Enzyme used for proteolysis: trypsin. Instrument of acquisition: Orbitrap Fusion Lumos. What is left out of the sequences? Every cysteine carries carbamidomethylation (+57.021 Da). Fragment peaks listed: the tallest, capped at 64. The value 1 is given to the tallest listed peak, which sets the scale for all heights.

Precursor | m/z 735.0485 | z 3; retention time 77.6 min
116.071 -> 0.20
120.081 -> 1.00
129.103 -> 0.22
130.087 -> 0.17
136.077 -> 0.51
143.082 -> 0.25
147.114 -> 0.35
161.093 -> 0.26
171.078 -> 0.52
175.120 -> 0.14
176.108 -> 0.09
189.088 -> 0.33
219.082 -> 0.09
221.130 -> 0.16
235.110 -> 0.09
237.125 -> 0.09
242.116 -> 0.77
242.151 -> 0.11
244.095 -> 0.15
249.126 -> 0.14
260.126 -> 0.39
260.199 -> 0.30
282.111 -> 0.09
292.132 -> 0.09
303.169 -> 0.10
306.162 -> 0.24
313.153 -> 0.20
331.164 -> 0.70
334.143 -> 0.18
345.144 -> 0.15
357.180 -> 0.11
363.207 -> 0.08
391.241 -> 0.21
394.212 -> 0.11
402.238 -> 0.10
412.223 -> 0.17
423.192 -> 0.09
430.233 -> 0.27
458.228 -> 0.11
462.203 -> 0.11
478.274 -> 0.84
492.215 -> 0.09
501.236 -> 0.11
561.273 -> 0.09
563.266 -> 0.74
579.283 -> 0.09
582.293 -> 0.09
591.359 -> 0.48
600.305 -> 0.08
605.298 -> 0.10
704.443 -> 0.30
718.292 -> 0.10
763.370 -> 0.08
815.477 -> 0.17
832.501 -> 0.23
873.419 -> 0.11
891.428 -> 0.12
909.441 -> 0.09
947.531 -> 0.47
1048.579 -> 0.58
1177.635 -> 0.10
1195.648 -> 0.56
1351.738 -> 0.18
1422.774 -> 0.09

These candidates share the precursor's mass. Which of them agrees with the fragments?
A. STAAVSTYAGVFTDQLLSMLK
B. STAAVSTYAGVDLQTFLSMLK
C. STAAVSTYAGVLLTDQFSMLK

Best fit: A
Matched b and y ions by option: 17 for A, 13 for B and 12 for C.

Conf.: confident
Assigned peaks: 120.081 (immonium F); 129.103 (y1-H2O); 130.087 (y1-NH3); 136.077 (immonium Y); 143.082 (int AA); 147.114 (y1); 161.093 (a2); 171.078 (b2-H2O); 189.088 (b2); 219.082 (int SM); 221.130 (int FT-CO); 235.110 (int YA); 242.116 (b3-H2O); 242.151 (int QL); 244.095 (int DQ); 249.126 (int FT); 260.126 (b3); 260.199 (y2); 292.132 (int YAG); 303.169 (a4); 313.153 (b4-H2O); 331.164 (b4); 345.144 (int TDQ); 357.180 (int DQL); 391.241 (y3); 402.238 (a5); 412.223 (b5-H2O); 423.192 (int STYA); 430.233 (b5); 458.228 (int TDQL); 478.274 (y4); 492.215 (int FTDQ); 591.359 (y5); 600.305 (b7-H2O); 704.443 (y6); 763.370 (b8-H2O); 815.477 (y7-NH3); 832.501 (y7); 891.428 (b10-H2O); 909.441 (b10); 947.531 (y8); 1048.579 (y9); 1177.635 (y10-H2O); 1195.648 (y10); 1351.738 (y12); 1422.774 (y13)